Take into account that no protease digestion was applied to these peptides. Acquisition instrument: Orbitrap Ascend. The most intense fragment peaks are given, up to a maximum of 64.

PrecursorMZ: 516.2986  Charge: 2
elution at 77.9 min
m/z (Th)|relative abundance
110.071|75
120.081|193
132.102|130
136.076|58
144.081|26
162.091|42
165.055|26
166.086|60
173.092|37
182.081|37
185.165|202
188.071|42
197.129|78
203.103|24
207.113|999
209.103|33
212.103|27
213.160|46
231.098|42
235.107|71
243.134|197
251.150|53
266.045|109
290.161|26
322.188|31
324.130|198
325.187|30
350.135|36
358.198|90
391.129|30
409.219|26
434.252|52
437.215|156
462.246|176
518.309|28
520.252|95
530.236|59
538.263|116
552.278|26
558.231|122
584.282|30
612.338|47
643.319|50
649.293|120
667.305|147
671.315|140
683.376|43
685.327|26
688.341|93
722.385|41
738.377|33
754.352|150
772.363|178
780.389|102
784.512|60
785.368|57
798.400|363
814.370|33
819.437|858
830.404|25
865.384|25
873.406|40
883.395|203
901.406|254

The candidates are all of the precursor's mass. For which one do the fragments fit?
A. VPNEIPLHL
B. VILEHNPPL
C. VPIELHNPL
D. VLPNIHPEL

Answer D: VLPNIHPEL.

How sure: highly likely, 95%
Interpreted peaks:
m/z 819.437: y(7)+
m/z 185.165: a(2)+
m/z 243.134: y(2)-H2O+
m/z 462.246: int PNIH
m/z 132.102: y(1)+
m/z 688.341: int PNIHPE
m/z 358.198: y(3)+
m/z 110.071: imm(H)
m/z 213.160: b(2)+
m/z 722.385: y(6)+
m/z 325.187: int LPN
Another precursor seems to contribute: SFDAHLTEL (2+, m/z 516.75): b(2)+ 235.107, b(3)+ 350.135, b(5)+ 558.231, y(5)+ 612.338, b(6)+ 671.315, y(6)+ 683.376, b(7)+ 772.363, y(7)+ 798.400, b(8)+ 901.406